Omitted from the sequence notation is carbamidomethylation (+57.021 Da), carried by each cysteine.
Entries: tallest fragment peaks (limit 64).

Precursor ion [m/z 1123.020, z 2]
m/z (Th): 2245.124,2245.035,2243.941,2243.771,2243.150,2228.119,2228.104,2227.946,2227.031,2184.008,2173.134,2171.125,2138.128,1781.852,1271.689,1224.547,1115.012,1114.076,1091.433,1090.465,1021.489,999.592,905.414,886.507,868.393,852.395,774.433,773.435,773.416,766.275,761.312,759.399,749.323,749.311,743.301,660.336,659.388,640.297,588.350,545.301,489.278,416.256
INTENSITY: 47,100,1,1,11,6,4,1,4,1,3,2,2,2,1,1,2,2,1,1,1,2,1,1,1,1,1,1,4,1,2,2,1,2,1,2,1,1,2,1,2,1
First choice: GYGTLQTMAATEMMVDEIAGR - good
PTMs: none
Calculated monoisotopic mass: 2244.0225 Da
Matched intensity: 49%
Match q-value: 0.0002
Marked peaks: y4 416.256, y5 545.301, y6 660.336, y7 759.399, b8 852.395, y16-H2O++ 868.393, b9-H2O 905.414, y9 1021.489, b12 1224.547, parent 2245.035

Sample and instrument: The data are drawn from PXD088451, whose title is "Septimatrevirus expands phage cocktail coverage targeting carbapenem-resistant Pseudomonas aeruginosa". Enzyme: trypsin. Spectrometer: timsTOF HT.